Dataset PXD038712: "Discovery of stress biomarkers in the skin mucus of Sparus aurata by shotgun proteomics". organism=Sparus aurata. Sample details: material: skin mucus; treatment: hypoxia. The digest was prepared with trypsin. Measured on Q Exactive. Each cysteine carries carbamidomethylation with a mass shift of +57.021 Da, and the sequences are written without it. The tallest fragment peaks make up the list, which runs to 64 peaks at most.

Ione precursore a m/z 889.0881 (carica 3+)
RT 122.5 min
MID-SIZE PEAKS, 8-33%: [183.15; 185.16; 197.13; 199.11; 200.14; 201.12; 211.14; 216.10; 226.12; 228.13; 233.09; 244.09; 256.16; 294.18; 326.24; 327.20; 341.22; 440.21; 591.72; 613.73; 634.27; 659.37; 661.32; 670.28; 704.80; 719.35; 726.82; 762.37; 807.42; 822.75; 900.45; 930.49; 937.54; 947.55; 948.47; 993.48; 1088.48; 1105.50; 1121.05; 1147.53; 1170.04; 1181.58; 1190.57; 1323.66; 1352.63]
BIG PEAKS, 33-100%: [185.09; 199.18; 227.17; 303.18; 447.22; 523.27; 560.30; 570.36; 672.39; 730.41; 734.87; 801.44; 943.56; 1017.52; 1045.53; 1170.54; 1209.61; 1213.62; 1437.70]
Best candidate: ISQSQSVFGSGSFGDYSEAAVIGNEK with an M+1 precursor - probable, 90%
Mods: none
Molecular formula: C115H174N30O43
Theoretical neutral mass: 2663.2351 Da
Matched intensity: 17%
Bond coverage: 9 of 25
Precursor neutral mass: 2664.242 Da (M+1 peak)
Peak identities:
m/z 447.22: y4
m/z 560.30: y5
m/z 659.37: y6
m/z 730.41: y7
m/z 801.44: y8
m/z 930.49: y9
m/z 1017.52: y10
m/z 1352.63: y13
m/z 201.12: b2
m/z 1147.53: b12-H2O